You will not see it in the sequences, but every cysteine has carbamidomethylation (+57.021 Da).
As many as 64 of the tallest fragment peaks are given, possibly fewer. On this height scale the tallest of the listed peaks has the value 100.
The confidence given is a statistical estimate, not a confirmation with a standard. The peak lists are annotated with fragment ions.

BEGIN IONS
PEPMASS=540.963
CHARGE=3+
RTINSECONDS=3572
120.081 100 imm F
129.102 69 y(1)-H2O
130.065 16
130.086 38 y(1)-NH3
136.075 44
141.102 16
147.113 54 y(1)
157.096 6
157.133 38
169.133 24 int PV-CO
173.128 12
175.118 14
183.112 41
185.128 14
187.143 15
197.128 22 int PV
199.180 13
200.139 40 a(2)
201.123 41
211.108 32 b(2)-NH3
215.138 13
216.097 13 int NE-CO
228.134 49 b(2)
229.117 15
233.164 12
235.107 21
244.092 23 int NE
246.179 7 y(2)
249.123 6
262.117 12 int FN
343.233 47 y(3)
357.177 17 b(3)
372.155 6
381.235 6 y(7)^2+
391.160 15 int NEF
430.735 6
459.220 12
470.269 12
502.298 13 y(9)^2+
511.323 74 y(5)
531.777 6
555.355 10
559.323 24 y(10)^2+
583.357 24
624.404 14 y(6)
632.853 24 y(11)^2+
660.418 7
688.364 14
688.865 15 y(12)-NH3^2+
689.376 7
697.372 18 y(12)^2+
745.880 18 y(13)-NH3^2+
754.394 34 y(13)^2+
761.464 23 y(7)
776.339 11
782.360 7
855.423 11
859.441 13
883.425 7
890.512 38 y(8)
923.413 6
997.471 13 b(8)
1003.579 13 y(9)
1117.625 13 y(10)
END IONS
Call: LNEFNIEHLPAPVK
Assignment confidence: firm, 99%
Modifications: none
Formula: C75H117N19O21
Theoretical neutral mass: 1619.8671 Da
Share of listed intensity explained: 64%
Bond coverage: 12 of 13
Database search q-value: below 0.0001

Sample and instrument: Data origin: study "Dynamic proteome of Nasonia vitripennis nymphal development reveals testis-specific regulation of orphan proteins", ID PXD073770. Sample from Nasonia vitripennis. Proteolysis was carried out with trypsin. Acquisition instrument: Q Exactive HF.